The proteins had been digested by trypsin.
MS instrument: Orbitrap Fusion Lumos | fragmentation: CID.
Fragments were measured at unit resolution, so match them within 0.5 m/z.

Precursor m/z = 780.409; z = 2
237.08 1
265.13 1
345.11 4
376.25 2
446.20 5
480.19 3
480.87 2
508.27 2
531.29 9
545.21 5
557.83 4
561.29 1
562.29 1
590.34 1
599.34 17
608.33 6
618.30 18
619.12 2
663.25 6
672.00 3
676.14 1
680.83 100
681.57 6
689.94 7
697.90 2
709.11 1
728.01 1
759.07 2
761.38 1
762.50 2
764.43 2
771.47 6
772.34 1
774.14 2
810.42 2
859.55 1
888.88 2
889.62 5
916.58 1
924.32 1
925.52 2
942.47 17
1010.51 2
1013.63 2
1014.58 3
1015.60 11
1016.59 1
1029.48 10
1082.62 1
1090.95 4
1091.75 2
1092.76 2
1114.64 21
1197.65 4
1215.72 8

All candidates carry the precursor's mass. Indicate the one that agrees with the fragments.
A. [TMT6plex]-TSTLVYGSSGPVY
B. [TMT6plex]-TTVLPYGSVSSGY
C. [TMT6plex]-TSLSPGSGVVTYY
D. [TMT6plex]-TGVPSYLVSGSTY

Option C. b and y ions matched in the spectrum: 0 for A, 4 for B, 13 for C and 1 for D.

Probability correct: 0.99
Annotated peaks: 345.11 -> y2, 446.20 -> y3, 531.29 -> b3, 545.21 -> y4, 618.30 -> b4, 619.12 -> b4 M+1, 771.47 -> parent-H2O++, 942.47 -> y9, 1015.60 -> b9, 1016.59 -> b9 M+1, 1029.48 -> y10, 1114.64 -> b10, 1197.65 -> b11-H2O, 1215.72 -> b11